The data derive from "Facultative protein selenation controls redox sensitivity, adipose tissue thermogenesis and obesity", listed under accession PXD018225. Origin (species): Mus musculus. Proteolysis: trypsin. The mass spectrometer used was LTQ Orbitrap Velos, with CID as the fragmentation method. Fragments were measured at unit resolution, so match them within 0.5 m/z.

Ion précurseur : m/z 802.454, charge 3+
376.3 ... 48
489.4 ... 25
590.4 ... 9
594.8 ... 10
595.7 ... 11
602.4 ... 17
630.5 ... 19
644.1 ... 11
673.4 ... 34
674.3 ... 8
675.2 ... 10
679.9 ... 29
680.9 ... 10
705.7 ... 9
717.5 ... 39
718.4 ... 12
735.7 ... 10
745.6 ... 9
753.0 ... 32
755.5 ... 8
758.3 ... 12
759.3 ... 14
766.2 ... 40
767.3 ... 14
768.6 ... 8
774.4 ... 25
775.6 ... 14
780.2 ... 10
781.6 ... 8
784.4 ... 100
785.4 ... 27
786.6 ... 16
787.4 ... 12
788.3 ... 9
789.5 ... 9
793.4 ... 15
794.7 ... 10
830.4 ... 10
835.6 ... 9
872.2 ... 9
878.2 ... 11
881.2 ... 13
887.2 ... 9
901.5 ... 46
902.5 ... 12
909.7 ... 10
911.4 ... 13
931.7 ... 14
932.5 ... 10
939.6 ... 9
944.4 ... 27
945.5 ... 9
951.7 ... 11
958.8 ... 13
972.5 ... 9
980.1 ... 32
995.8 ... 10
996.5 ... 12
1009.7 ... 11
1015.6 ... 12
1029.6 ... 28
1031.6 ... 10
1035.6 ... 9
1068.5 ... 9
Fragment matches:
mz,ion
376.3,y1
489.4,y2
590.4,y3
901.5,y6
972.5,y7
1029.6,y8
717.5,b13(2+)
753.0,b14(2+)
1015.6,b19(2+)
902.5,y6 M+1
Interpretation: (+229.16)-MSGIDATTALSVGAPDVTLK(+229.16)
Probability correct: 0.90
Runners-up: none in contention
Elemental formula: C99[13C]8H183N23[15N]2O34S | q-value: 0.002 | Source protein: AHNAK nucleoprotein (Ahnak, E9Q616) | Residues: 5127-5146 | Organism: Mus musculus